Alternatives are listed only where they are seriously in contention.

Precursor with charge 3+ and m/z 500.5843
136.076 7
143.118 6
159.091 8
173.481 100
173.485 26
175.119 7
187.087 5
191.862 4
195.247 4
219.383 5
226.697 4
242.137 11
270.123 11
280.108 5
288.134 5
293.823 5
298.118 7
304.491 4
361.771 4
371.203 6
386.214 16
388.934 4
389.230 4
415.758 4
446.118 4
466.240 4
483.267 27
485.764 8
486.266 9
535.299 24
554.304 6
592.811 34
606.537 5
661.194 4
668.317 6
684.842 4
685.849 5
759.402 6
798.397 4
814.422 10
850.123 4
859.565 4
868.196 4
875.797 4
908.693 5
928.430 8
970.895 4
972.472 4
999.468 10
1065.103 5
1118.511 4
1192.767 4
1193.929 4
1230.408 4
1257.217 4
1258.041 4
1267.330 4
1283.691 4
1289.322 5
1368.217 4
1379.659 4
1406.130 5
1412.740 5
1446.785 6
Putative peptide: EWDVRPYAPPNR - 0.99
PTMs: none
Molecular formula: C68H98N20O19
Precursor mass error: -0.4 ppm
Share of listed intensity explained: 41%
Backbone bonds with an ion: 9 of 11
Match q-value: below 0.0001
Neutral mass: 1498.731 Da
Peak labels:
immonium Y: 136.08
immonium W: 159.09
y1: 175.12
y4++: 242.14
a2: 288.13
b2-H2O: 298.12
internal DVR: 371.20
y3: 386.21
y4-NH3: 466.24
y4: 483.27
y8++: 485.76
y8++ isotope: 486.27
y9++: 535.30
y5: 554.30
y10++: 592.81
b5-H2O: 668.32
y11++: 685.85
y7: 814.42
b7-H2O: 928.43
b8-H2O: 999.47

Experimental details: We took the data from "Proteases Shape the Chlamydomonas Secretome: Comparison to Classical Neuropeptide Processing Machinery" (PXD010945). Derived from Chlamydomonas reinhardtii. Conditions of this sample: material: soluble secretome of mating gametes; extract: SDS-PAGE gel slice, tryptic digest. Proteolysis: trypsin. Acquired on Orbitrap Fusion with HCD.